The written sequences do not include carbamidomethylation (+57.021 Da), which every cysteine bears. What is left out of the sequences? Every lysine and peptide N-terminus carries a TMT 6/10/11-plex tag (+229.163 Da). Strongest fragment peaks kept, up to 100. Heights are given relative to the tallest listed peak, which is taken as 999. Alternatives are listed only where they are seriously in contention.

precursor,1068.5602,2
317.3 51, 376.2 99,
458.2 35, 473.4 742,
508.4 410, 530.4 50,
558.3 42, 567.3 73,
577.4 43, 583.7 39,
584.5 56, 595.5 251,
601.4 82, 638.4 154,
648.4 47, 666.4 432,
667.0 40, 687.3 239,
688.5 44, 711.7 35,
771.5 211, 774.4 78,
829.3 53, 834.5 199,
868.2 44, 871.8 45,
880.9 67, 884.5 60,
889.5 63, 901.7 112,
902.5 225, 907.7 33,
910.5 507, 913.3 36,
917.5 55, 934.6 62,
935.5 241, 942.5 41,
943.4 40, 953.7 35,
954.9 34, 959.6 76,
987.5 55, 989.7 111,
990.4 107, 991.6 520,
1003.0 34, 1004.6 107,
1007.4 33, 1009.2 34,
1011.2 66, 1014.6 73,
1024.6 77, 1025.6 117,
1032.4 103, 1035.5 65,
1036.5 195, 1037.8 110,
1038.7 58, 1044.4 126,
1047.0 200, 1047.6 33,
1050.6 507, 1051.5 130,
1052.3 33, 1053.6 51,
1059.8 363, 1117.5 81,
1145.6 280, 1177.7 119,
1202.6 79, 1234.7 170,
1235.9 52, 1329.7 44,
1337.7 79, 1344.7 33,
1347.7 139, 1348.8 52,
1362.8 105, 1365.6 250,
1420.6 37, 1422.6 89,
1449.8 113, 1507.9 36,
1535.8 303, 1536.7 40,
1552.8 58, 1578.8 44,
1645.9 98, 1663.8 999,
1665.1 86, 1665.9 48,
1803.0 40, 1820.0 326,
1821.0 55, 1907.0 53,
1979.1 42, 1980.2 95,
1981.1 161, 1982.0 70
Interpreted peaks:
ion	m/z
b1	317.3
y1	376.2
y2	473.4
a4	530.4
b4	558.3
y3-17	584.5
y3	601.4
b5	687.3
b5 13C	688.5
y5	771.5
b6	774.4
b7-18	884.5
y15-18(2+)	901.7
b7	902.5
y15(2+)	910.5
y6	934.6
b8-17	942.5
y7	991.6
prec-18(2+)	1059.8
a9	1117.5
b9	1145.6
y8	1177.7
b10	1202.6
y9	1234.7
a11	1337.7
y10-18	1344.7
b11-18	1347.7
y10	1362.8
b11	1365.6
b12	1422.6
y11	1449.8
b13	1535.8
b13 13C	1536.7
y12	1578.8
b14-18	1645.9
b14	1663.8
y13	1665.9
y15	1820.0
y15 13C	1821.0
Best match: SPGSESQGWGYGLQPK
Assignment confidence: high
Modifications: only the fixed ones; Molecular formula: C90[13C]8H148N22[15N]2O29; Error: +0.2 ppm; Matched intensity: 55%; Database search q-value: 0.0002; Protein: DNA segment, Chr 17, human D6S56E 5 (D17H6S56E-5, A0ABJ3HKP8); Residues: 200-215; Protein's organism: Mus musculus; Order not shown by the fragments: P2-G3

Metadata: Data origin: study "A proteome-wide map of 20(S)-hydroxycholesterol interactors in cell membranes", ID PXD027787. The sample was sourced from Mus musculus. Conditions of this sample: strain: NIH3T3; material: cell lysate; extract: biotinylated 20(S)-hydroxycholesterol probe pulldown; method: TMT6plex labelling, real-time search. Digested with trypsin. The spectra were recorded with CID fragmentation. Expect fragment mass errors of up to 0.5 m/z.